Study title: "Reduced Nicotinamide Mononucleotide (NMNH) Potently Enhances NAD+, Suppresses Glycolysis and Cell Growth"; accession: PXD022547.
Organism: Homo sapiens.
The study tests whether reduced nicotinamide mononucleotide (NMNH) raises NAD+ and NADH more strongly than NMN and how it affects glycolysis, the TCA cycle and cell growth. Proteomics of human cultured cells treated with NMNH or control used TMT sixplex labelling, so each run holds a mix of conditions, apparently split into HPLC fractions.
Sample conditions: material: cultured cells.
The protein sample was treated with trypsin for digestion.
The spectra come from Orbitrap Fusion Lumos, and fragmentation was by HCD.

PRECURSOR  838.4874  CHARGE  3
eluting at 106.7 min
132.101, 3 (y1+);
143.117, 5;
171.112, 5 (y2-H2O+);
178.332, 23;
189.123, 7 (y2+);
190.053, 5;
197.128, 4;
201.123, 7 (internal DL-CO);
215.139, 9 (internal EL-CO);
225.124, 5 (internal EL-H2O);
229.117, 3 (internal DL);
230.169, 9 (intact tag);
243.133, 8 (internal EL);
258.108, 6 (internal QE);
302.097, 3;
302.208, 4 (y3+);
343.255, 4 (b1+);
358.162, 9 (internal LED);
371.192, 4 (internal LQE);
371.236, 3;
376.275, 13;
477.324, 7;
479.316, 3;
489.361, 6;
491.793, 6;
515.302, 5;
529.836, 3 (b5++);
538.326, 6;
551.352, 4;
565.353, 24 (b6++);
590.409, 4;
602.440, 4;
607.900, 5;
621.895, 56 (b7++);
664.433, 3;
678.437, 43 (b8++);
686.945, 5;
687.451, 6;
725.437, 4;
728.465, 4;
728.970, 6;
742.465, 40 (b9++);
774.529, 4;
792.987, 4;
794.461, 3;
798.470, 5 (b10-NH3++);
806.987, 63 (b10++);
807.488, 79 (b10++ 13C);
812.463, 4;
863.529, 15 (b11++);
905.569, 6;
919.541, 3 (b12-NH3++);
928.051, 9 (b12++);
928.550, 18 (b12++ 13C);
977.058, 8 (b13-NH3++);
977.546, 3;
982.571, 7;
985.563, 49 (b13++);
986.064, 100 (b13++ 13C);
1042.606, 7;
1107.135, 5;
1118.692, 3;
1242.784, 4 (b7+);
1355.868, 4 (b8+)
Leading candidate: [TMT6plex]-IQK[TMT6plex]ETALLQELEDLELGI, confident, 99%
Theoretical neutral mass: 2512.4406 Da | Matched intensity: 77% | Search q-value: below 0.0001 | Taxon: Homo sapiens